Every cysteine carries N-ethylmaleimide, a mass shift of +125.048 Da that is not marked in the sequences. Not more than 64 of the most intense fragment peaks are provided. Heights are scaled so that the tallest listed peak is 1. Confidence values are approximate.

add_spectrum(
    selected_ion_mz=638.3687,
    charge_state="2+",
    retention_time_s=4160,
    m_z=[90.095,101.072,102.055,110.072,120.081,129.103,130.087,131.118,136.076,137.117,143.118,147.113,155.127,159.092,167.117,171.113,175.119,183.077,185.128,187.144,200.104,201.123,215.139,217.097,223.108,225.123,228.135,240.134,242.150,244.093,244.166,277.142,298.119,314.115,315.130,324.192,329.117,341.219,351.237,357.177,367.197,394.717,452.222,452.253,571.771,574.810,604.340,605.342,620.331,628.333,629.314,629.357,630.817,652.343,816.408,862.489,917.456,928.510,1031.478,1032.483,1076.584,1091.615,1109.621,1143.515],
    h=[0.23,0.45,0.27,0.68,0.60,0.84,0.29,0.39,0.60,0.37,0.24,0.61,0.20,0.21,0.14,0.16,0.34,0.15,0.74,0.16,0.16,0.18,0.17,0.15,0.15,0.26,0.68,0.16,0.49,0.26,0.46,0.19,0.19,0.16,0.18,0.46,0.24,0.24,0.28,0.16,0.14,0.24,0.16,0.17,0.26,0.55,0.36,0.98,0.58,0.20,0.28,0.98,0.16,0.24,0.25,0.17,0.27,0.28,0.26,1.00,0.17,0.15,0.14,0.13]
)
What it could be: none found

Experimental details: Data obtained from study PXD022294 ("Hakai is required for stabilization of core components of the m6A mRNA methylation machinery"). Organism of origin: Drosophila melanogaster. Conditions of this sample: strain: S2R+; material: cells; silac mix: Hakai knockdown (heavy) vs lacZ control knockdown (light), forward. Cleaved with trypsin. These are HCD spectra acquired on Q Exactive Plus.